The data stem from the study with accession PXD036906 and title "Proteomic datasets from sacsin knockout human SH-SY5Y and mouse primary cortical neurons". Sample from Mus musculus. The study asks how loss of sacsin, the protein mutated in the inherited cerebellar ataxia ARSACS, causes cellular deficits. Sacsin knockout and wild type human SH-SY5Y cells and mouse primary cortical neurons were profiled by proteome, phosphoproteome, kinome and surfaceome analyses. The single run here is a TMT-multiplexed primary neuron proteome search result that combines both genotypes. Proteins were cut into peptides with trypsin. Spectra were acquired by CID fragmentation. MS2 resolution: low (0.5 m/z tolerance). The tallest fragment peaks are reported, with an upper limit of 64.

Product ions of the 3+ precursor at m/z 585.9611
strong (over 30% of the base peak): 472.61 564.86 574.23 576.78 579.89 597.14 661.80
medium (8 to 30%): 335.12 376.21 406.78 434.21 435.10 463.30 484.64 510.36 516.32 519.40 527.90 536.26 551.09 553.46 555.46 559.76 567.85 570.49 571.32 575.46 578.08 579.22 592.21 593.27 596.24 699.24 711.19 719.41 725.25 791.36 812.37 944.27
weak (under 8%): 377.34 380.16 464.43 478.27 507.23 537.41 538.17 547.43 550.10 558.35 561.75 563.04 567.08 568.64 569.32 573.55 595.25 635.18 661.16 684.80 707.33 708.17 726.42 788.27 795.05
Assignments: 335.12 -> y2 +C[Carbamidomethyl]R, 434.21 -> y3 +V, 597.14 -> y4 +Y, 725.25 -> y5 +Q, 812.37 -> y6 +S, 406.78 -> y6^2, 519.40 -> y8^2 +PQ, 596.24 -> y10^2 +PG, 478.27 -> b2 +[TMT6plex]-TF, 719.41 -> b5 +SPG, 472.61 -> b7^2 +PQ, 516.32 -> b8^2 +S, 661.80 -> b10^2 +QY, 791.36 -> b12^2 +VC[Carbamidomethyl], 707.33 -> y5-H2O, 510.36 -> y8-H2O^2, 507.23 -> b8-H2O^2, 571.32 -> b9-H2O^2, 579.89 -> precursor-H2O^3, 726.42 -> y5 isotope
Sequence: [TMT6plex]-TFSPGPQSQYVC[Carbamidomethyl]R
Estimated probability: 99%
PTMs: a TMT 6/10/11-plex tag on the N-terminus and carbamidomethylation on C12 | Chemical formula: C74[13C]4H119N20[15N]O23S | Monoisotopic mass: 1754.8613 Da | Precursor error: +0.1 ppm | Bonds covered: 9 of 12 | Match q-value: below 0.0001 | Neutral mass: 1754.861 Da